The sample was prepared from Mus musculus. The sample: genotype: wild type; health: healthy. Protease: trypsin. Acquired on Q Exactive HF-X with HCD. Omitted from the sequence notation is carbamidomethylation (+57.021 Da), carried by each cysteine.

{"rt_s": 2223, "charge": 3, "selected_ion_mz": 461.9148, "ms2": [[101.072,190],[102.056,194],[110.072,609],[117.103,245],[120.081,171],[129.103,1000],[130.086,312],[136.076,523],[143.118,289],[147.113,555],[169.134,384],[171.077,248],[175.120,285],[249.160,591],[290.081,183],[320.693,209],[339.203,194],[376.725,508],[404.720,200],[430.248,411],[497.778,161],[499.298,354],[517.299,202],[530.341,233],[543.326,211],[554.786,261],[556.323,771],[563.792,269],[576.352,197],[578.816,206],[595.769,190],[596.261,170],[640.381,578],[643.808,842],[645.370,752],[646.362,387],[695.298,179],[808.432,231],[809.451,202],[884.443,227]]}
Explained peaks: 175.120 [y1 +R]; 543.326 [y5]; 640.381 [y6 +P]; 320.693 [y6^2]; 101.072 [imm Q]
Sequence: KDPSQTSPLGTPR
Estimated confidence: highly likely, 90%
Mods: none
Formula: C58H98N18O21
Backbone bonds with an ion: 3 of 12
Protein's organism: Mus musculus
Measured neutral mass: 1382.723 Da